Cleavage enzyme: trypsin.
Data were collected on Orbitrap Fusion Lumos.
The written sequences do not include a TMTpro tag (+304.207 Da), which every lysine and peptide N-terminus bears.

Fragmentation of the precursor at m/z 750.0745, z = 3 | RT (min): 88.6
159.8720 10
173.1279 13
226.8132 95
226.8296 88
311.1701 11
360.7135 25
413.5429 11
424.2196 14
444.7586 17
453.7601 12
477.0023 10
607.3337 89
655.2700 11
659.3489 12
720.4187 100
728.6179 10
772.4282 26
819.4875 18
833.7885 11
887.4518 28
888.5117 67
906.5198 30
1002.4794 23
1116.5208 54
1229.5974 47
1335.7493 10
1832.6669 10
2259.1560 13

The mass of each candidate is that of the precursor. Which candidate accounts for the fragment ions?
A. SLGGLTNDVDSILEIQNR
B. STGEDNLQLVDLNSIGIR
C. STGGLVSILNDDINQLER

Final answer: C, STGGLVSILNDDINQLER.

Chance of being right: 99%
Labelled peaks:
659.3489: y5
772.4282: y6
887.4518: y7
1002.4794: y8
1116.5208: y9
1229.5974: y10
607.3337: b4
720.4187: b5
819.4875: b6
906.5198: b7
888.5117: b7-H2O